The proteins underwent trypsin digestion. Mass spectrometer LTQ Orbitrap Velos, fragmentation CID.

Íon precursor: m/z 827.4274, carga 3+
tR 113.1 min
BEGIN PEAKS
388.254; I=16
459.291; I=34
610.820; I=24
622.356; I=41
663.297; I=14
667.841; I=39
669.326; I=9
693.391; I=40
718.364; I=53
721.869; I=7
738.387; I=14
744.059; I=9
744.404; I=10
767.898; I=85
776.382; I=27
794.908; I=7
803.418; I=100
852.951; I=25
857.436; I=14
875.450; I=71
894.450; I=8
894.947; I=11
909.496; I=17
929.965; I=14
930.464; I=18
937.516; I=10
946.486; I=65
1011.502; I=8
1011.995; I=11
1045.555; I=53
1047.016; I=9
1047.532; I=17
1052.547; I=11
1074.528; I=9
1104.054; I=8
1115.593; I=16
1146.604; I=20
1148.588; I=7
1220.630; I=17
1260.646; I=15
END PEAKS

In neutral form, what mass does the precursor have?
2479.260 Da [(m/z − 1.00728) × 3].

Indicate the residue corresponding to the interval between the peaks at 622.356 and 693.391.
Gap: 71.035 | Match: alanine (A) | Residue mass: 71.037

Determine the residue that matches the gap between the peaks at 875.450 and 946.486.
With a residue mass of 71.037, alanine (A) matches the gap of 71.036.

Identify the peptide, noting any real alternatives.
- YSPDSIIVAVTNPADIMAYALQK - 0.99

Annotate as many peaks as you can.
* 388.254 = y3+
* 459.291 = y4+
* 610.820 = y11++
* 622.356 = y5+
* 663.297 = b6+
* 667.841 = y12++
* 693.391 = y6+
* 718.364 = y13++
* 744.059 = y21+++
* 767.898 = y14++
* 776.382 = b7+
* 794.908 = y15-NH3++
* 803.418 = y15++
* 852.951 = y16++
* 857.436 = b8-H2O+
* 875.450 = b8+
* 909.496 = y17++
* 937.516 = y8+
* 946.486 = b9+
* 1045.555 = b10+
* 1052.547 = y9+
* 1115.593 = y21++
* 1146.604 = b11+
* 1220.630 = y11+
* 1260.646 = b12+